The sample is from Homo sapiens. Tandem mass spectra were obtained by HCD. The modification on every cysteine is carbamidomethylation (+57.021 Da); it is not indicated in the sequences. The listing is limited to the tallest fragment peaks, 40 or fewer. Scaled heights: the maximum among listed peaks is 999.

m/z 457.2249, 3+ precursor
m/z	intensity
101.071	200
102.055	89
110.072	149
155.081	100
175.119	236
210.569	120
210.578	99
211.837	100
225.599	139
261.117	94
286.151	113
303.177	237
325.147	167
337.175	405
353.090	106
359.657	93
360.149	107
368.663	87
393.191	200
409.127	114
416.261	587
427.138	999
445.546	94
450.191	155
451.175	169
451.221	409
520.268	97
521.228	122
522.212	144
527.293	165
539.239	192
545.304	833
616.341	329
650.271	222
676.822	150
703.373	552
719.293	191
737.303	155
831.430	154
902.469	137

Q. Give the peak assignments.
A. {"101.071": "a1", "102.055": "immonium E", "110.072": "immonium H", "175.119": "y1", "225.599": "b4-18^2+", "261.117": "b5-18^2+", "286.151": "y2-17", "303.177": "y2", "325.147": "b6-18^2+", "368.663": "b7-18^2+", "416.261": "y3", "450.191": "b4-18", "451.175": "b4-17", "451.221": "prec-18^3+", "520.268": "y9^2+", "521.228": "b5-18", "522.212": "b5-17", "527.293": "y4-18", "539.239": "b5", "545.304": "y4", "616.341": "y5", "650.271": "b6-17", "703.373": "y6", "737.303": "b7-17", "831.430": "y7", "902.469": "y8"}

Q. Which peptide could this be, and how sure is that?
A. QAMHAQSAELQR
Certainty: confident

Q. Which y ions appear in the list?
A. y1, y2, y3, y4, y5, y6, y7, y8 and y9.

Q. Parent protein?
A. Atrophin-1 (ATN1, P54259), residues 1141 to 1152; number of other genes with the same peptide: 1.

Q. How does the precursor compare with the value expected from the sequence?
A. Taking 457.2262 as the calculated m/z, the error equals -2.9 ppm.

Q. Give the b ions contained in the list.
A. b5.